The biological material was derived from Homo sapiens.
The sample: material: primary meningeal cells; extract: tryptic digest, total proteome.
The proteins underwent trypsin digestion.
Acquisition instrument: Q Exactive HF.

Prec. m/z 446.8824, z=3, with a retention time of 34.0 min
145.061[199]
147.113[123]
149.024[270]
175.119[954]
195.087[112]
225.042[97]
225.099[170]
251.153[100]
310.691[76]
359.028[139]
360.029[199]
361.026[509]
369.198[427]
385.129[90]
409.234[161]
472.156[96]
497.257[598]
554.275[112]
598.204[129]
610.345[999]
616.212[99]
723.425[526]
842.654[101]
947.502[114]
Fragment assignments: 175.119 y1 +R; 369.198 y3 +GH; 497.257 y4 +Q; 610.345 y5 +L; 723.425 y6 +I; 947.502 y8 +SH; 554.275 y9^2+ +C[Carbamidomethyl]; 145.061 b2 +SG; 616.212 b6; 598.204 b6-H2O; 195.087 GH internal; 225.099 SH internal; 385.129 C[Carbamidomethyl]SH internal
First choice: SGSC[Carbamidomethyl]SHILQGHR
Assignment confidence: 0.99
Runners-up: none in contention
Modifications: carbamidomethylation on C4 | Molecular formula: C53H87N21O18S | Theoretical neutral mass: 1337.6259 Da | Precursor error: -0.4 ppm | Cleavages seen: 8 of 11 | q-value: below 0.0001 | Species: Homo sapiens